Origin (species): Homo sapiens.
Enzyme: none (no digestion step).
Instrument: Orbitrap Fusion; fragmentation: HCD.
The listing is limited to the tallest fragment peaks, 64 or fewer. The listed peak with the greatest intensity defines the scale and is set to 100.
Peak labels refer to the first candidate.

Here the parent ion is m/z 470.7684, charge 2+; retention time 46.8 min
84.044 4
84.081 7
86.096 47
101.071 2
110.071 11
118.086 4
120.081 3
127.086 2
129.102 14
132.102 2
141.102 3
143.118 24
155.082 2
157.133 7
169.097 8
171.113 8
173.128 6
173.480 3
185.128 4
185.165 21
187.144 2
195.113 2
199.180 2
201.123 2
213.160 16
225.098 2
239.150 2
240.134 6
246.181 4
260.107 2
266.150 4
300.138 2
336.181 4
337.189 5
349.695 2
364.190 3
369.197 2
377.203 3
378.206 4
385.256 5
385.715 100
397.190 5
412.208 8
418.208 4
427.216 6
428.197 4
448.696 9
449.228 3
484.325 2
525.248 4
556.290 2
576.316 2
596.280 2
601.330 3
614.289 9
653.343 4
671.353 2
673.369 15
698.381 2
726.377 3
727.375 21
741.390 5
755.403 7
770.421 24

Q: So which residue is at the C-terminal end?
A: Valine (V).

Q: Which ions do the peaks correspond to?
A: [(118.086, "y1"), (246.181, "y2"), (576.316, "y5"), (673.369, "y6"), (337.189, "y6++"), (770.421, "y7"), (385.715, "y7++"), (171.113, "b2"), (377.203, "y7-NH3++"), (143.118, "a2"), (141.102, "int(PA-CO)"), (169.097, "int(PA)"), (195.113, "int(PP)"), (260.107, "int(MQ)"), (266.150, "int(PPA)"), (300.138, "int(PAM)"), (397.190, "int(PPAM)"), (428.197, "int(PAMQ)"), (525.248, "int(PPAMQ)"), (556.290, "int(PAMQK)"), (653.343, "int(PPAMQK)"), (84.044, "imm Q-NH3"), (84.081, "imm K-NH3"), (86.096, "imm L/I"), (101.071, "imm Q")]

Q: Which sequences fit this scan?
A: GLPPAMQKV, probability 0.99

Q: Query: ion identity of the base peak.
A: That's y7++ at m/z 385.715, in other words the last 7 residues (PPAMQKV), charge 2+.

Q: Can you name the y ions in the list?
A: y1, y2, y5, y6 and y7.